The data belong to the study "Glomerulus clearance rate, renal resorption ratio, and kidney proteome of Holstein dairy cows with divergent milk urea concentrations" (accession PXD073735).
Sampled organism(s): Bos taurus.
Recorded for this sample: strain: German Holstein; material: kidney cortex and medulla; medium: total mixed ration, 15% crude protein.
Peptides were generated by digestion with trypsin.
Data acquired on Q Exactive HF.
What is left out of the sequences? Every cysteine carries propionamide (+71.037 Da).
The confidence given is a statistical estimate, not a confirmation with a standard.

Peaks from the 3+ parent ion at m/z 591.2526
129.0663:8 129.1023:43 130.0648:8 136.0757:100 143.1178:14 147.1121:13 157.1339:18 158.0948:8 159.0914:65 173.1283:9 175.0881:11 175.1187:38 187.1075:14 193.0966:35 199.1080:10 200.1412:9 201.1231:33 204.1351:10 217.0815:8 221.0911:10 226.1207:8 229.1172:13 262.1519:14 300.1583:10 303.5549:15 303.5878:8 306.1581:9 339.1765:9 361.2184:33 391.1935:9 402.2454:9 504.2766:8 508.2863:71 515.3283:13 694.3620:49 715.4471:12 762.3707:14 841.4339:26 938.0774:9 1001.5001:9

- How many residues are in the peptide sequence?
  Residue count: 14.

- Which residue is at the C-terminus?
  Arginine (R).

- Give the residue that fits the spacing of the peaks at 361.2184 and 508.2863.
  For a gap of 147.0679, the match is phenylalanine (F), with residue mass 147.0684.

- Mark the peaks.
  175.12 -> y_1, 262.15 -> y_2, 361.22 -> y_3, 508.29 -> y_4, 694.36 -> y_5, 841.43 -> y_6, 221.09 -> b_2, 158.09 -> y_1-NH3, 339.18 -> y_5-NH3++, 193.10 -> a_2, 187.11 -> VS internal, 136.08 -> immonium Y, 159.09 -> immonium W

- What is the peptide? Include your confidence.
  - GYMDEDGYFWFVSR	almost certain

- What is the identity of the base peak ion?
  mz=136.0757; ion=immonium Y; description=the immonium ion of tyrosine

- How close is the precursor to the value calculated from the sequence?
  theoretical_mz=591.2522; error=+0.7 ppm.

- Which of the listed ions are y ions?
  y1, y2, y3, y4, y5 and y6.

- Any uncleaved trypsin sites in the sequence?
  No missed cleavages.